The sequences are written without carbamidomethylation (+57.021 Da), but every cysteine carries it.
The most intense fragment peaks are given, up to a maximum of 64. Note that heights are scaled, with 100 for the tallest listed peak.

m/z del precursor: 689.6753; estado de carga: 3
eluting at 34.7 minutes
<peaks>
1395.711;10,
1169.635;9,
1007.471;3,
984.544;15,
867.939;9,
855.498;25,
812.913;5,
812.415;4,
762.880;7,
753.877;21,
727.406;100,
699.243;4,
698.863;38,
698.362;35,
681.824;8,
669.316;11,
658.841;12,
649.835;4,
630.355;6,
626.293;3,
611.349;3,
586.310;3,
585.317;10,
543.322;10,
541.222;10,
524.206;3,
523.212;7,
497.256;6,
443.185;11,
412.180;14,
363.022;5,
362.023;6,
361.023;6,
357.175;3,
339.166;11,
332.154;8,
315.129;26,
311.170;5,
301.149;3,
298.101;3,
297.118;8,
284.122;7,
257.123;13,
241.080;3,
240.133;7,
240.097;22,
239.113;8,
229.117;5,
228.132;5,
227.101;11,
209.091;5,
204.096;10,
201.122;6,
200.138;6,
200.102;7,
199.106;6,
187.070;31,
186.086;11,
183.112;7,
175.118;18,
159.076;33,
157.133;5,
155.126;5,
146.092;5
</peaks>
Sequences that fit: {"DAQQVEPEGQEKPSPATVR picked at isotope +1": "90%"}
Modifications: none
Theoretical neutral mass: 2065.0076 Da
Explained intensity: 80%
Cleavages seen: 13 of 18
Protein: Protein PRRC2C (PRRC2C, Q9Y520)
Location: 2130-2148
Organism: Homo sapiens
Observed mass: 2066.004 Da (M+1 peak)
Order not shown by the fragments: D1-A2, G9-Q10, P15-V18
Fragment ions: y7 (727.41), y13^2+ isotope (698.86), y13^2+ (698.36), a2 (159.08), b2 (187.07), b3 (315.13), y8 (855.50), y14-H2O^2+ (753.88), y1 (175.12), y9 (984.54), PEGQ internal (412.18), QQ internal (257.12), QVE-H2O internal (339.17), b4 (443.19), EP internal (227.10), PEGQEK internal (669.32), GQ internal (186.09), PEGQE internal (541.22), y11^2+ (585.32), y5 (543.32), y13 (1395.71), y11 (1169.64), y16-NH3^2+ (867.94), b3-H2O (297.12), AQ internal (200.10), y14^2+ (762.88), PEG internal (284.12), TV-H2O internal (183.11), y6 (630.36), TV internal (201.12), QV-CO internal (200.14), EP-CO internal (199.11), VE internal (229.12), QV internal (228.13), y15^2+ isotope (812.91), EP-H2O internal (209.09), y15^2+ (812.42), y12^2+ (649.84), b3-NH3 (298.10), QVE internal (357.18)

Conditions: Taxon: Homo sapiens. Sample details: strain: HEK293; material: NOX4 co-immunoprecipitate from cell lysate; treatment: bait: anti-NOX4 antibody; mixed: NOX4 overexpressing versus control HEK293 cells; fraction: gel slice 08. The proteins had been digested by trypsin. Fragmentation | HCD.